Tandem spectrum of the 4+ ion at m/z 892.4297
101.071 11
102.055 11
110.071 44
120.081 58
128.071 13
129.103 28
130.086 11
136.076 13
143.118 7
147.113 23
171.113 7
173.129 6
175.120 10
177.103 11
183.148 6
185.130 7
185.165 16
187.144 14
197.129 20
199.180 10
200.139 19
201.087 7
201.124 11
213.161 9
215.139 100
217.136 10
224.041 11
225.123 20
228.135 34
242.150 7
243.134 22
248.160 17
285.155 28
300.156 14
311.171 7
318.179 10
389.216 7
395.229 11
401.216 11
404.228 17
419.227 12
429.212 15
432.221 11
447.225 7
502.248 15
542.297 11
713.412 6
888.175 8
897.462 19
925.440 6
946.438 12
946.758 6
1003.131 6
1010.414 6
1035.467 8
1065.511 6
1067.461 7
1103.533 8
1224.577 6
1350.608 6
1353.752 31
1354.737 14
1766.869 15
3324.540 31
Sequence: ELGFLAVHGFLHLLGYDHM(ox)TKEEEEEMFTK
Estimated confidence: 0.50
Other candidates: ELGFLAVHGFLHLLGYDHMTKEEEEEM(ox)FTK, probability 0.35
Matched peaks (best match):
101.071 11 ?
102.055 11 a1
110.071 44 imm H
120.081 58 imm F
128.071 13 ?
129.103 28 y1-H2O
130.086 11 y1-NH3
136.076 13 imm Y
143.118 7 internal-LG-CO
147.113 23 y1
171.113 7 internal-LG
173.129 6 ?
175.120 10 ?
177.103 11 ?
183.148 6 ?
185.130 7 internal-LA
185.165 16 ?
187.144 14 ?
197.129 20 ?
199.180 10 ?
200.139 19 ?
201.087 7 ?
201.124 11 ?
213.161 9 ?
215.139 100 a2
217.136 10 ?
224.041 11 ?
225.123 20 b2-H2O
228.135 34 ?
242.150 7 ?
243.134 22 b2
248.160 17 y2
285.155 28 ?
300.156 14 b3
311.171 7 ?
318.179 10 internal-LGF
389.216 7 internal-GFLA
395.229 11 y3
401.216 11 ?
404.228 17 ?
419.227 12 a4
429.212 15 b4-H2O
432.221 11 ?
447.225 7 b4
502.248 15 ?
542.297 11 b5-H2O
713.412 6 ?
888.175 8 prec-NH3^4
897.462 19 ?
925.440 6 ?
946.438 12 y23^3
946.758 6 ?
1003.131 6 y25^3
1010.414 6 y16^2
1035.467 8 ?
1065.511 6 ?
1067.461 7 ?
1103.533 8 ?
1224.577 6 ?
1350.608 6 y22^2
1353.752 31 ?
1354.737 14 ?
1766.869 15 ?
3324.540 31 y28

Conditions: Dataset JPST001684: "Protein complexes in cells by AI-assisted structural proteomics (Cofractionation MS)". Species of origin: Bacillus subtilis subsp. subtilis str. 168. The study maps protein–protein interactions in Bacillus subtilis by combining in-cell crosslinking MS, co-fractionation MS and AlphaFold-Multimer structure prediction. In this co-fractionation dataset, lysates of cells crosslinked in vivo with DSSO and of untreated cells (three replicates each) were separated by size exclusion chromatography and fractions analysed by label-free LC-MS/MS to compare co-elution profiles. Recorded for this sample: strain: 168. Digest: trypsin. The mass spectrometer used for acquisition was Q Exactive.